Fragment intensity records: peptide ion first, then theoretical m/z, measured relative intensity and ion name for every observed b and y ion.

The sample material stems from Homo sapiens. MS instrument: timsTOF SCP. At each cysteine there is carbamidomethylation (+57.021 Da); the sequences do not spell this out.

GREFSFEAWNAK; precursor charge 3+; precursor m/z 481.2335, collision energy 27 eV
332.193 28 y3
343.172 24 b3
427.196 33 b7++
490.241 23 b4
518.272 22 y4
577.273 100 b5
589.309 23 y5
718.352 48 y6
724.341 28 b6
853.384 12 b7
865.420 23 y7

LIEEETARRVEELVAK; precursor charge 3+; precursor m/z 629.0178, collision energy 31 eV
218.150 36 y2
227.175 45 b2
317.218 84 y3
356.218 51 b3
430.302 58 y4
485.261 54 b4
549.799 62 b9++
550.333 36 y9++
636.375 48 y11++
663.854 50 b11++
688.388 37 y6
700.896 46 y12++
728.376 74 b12++
765.418 44 y13++
784.918 22 b13++
786.388 37 b7
787.456 32 y7
829.939 77 y14++
834.452 83 b14++
869.970 100 b15++
886.481 51 y15++

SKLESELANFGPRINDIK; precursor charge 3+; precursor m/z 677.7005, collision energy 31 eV
260.197 81 y2
375.224 91 y3
456.767 44 y8++
458.261 53 b4
489.267 7 y4
530.301 92 y9++
674.336 50 b6
743.904 52 y13++
787.420 100 b7
787.420 56 y14++
851.942 87 y15++
886.452 84 b16++
908.484 17 y16++
912.526 56 y8

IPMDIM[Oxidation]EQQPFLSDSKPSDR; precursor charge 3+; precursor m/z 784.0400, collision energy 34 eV
446.212 31 y8++
457.212 56 b4
502.754 52 y9++
891.417 48 y8
938.945 23 b16++
947.454 82 y16++
1004.501 100 y9
1119.014 45 y19++

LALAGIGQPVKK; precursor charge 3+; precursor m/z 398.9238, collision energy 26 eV
298.213 6 b3
471.329 100 y4
656.409 25 y6
826.515 47 y8
897.552 56 y9

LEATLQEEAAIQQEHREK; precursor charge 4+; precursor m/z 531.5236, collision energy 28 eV
243.134 30 b2
276.155 28 y2
314.171 36 b3
349.683 21 y5++
415.219 33 b4
432.257 30 y3
477.741 35 y7++
528.303 26 b5
534.283 47 y8++
569.315 53 y4
569.802 41 y9++
605.320 100 y10++
656.361 22 b6
669.842 76 y11++
698.358 15 y5
734.363 28 y12++
785.404 8 b7
798.392 25 y13++
826.417 22 y6
854.934 24 y14++
914.447 24 b8
954.475 25 y7
1067.559 24 y8
1138.596 8 y9

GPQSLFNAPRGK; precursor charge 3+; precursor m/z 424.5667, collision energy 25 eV
283.140 58 b3
360.235 10 y3
370.172 47 b4
395.222 72 y7++
451.764 42 y8++
457.288 100 y4
483.256 51 b5
495.280 63 y9++
528.325 60 y5
559.309 69 y10++
563.294 36 b11++
607.836 46 y11++
630.325 31 b6
642.368 62 y6
744.367 22 b7
789.437 42 y7
815.405 20 b8
902.521 11 y8
989.553 27 y9

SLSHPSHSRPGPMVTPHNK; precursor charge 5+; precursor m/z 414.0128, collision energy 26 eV
261.156 41 y2
398.215 68 y3
417.199 87 b8++
425.214 58 b4
495.267 59 y4
539.279 56 y10++
572.286 47 b11++
596.315 100 y5
695.383 12 y6
729.375 42 y13++
833.390 43 b8

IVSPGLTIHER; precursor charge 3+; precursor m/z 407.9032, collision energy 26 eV
213.160 54 b2
277.656 61 y4++
300.192 60 b3
304.162 65 y2
328.180 5 y5++
384.722 89 y6++
413.233 53 y7++
441.220 44 y3
461.759 100 y8++
505.275 43 y9++
554.305 36 y4
567.350 24 b6
655.352 74 y5
768.436 24 y6
825.458 32 y7
922.510 24 y8

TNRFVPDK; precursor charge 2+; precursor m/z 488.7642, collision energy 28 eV
262.140 100 y2
359.193 57 y3
519.267 60 b4
618.336 79 b5
715.389 50 b6
830.416 43 b7

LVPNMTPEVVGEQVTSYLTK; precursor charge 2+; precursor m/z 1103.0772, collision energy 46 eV
361.245 100 y3
555.296 82 b5
656.344 88 b6
811.456 62 y7
1068.557 50 y9
1125.579 49 y10
1224.647 22 y11
1549.811 40 y14